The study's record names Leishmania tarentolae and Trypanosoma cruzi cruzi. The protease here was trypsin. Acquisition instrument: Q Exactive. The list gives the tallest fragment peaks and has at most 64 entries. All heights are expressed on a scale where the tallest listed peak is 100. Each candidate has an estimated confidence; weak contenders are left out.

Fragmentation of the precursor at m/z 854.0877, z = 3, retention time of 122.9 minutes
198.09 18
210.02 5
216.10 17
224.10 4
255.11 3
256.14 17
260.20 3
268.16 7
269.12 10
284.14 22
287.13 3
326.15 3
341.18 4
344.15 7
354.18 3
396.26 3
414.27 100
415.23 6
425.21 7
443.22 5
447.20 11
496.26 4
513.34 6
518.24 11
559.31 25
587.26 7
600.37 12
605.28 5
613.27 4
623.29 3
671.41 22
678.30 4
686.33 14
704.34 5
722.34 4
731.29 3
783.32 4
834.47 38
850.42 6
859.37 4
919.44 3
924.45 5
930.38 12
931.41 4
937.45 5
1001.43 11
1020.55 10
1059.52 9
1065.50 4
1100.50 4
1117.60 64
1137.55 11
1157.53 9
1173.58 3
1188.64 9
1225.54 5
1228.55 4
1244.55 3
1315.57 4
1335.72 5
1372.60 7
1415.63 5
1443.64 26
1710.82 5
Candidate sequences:
- GASAGVAAQHSQC[Carbamidomethyl]FAPWYASVPGLK (prob. 99%)
Modified residues: carbamidomethylation on C13
Formula: C115H170N32O33S
Calculated monoisotopic mass: 2559.2329 Da
Mass error: +3.3 ppm
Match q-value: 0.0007
Order not shown by the fragments: G1-S3, A7-Q9, P22-G23, L24-K25
Ions assigned: 198.09 = b(3)-H2O, 216.10 = b(3), 256.14 = int. PW-CO, 260.20 = y(2), 268.16 = int. PGL, 269.12 = b(4)-H2O, 284.14 = int. PW, 287.13 = b(4), 326.15 = b(5)-H2O, 341.18 = int. SVPG, 344.15 = b(5), 396.26 = y(4)-H2O, 414.27 = y(4), 415.23 = a(6), 425.21 = b(6)-H2O, 443.22 = b(6), 447.20 = int. PWY, 496.26 = b(7)-H2O, 513.34 = y(5), 518.24 = int. APWY, 559.31 = y(10)++, 600.37 = y(6), 605.28 = int. PWYAS, 613.27 = b(13)++, 671.41 = y(7), 678.30 = b(14)-NH3++, 704.34 = int. PWYASV, 834.47 = y(8), 850.42 = b(10), 919.44 = b(11)-H2O, 924.45 = y(16)++, 937.45 = b(11), 1020.55 = y(9), 1059.52 = y(19)++, 1065.50 = b(12), 1117.60 = y(10), 1137.55 = y(21)++, 1188.64 = y(11), 1225.54 = b(13), 1335.72 = y(12), 1372.60 = b(14), 1443.64 = b(15), 1710.82 = y(15)